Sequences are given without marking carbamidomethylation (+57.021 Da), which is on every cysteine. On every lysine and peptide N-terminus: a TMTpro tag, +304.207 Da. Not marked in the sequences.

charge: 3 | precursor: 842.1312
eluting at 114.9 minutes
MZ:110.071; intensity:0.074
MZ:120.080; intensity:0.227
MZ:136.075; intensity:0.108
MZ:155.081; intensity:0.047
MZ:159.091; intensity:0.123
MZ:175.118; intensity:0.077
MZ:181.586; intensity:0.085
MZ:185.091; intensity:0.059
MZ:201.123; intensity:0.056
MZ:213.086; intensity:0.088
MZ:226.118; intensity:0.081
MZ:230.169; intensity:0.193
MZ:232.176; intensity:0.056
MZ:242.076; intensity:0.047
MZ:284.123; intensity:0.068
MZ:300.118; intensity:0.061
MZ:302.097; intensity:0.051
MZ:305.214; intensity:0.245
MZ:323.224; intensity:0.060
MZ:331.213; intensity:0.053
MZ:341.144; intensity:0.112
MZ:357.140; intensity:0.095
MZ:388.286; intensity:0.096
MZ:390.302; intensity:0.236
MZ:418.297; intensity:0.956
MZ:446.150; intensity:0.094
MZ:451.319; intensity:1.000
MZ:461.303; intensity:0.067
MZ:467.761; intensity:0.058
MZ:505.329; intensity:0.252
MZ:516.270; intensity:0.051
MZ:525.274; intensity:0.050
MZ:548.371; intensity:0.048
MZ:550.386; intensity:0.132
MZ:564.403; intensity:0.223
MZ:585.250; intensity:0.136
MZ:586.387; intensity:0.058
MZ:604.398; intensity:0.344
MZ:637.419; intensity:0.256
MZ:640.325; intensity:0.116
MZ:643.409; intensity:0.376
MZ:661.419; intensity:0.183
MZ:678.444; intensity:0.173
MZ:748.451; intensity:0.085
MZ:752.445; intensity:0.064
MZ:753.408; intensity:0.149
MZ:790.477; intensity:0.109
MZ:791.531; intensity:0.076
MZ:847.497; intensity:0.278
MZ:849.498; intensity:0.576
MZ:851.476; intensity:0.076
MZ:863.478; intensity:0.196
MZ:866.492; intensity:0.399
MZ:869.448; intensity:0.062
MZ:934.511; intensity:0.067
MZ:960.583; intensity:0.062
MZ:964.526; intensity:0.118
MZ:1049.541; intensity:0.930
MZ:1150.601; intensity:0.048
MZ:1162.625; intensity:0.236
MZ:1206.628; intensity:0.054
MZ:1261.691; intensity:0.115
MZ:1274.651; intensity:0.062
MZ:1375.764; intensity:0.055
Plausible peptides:
1. ISVGSDADLVIWDPDSVK (prob. 0.99)
PTMs: only the fixed ones
Calculated monoisotopic mass: 2523.3718 Da
Explained intensity: 64%
Backbone bonds with an ion: 17 of 17
From protein: Dihydropyrimidinase-related protein 2 (Dpysl2, O08553)
Protein positions: 401-418
Neutral mass: 2523.372 Da
Residues the ladder does not order: none
Annotation:
imm(W)	159.091
int. DP-CO	185.091
int. DP	213.086
int. PDS	300.118
int. DAD	302.097
intact tag	305.214
a1	390.302
b1	418.297
y1	451.319
b2	505.329
y2	550.386
b3-H2O	586.387
b3	604.398
y3	637.419
b4-H2O	643.409
b4	661.419
b5	748.451
y4	752.445
y5	849.498
b6	863.478
b7	934.511
y6	964.526
b8	1049.541
y7	1150.601
b9	1162.625
b10	1261.691
Likely co-fragmented peptide: LPQFGISTPGSDLDINIK [z=3] - y2 564.403, y3 678.444, b4 790.477, y4 791.531, b5 847.497, b6 960.583, y10 1375.764

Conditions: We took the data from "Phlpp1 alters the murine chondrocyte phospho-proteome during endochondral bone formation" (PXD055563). The sample under study is from Mus musculus. Conditions of this sample: material: chondrocytes; extract: total protein (unenriched); fraction: 02. Enzymatic digestion was performed using trypsin. Measurements were performed with Orbitrap Fusion Lumos as the instrument.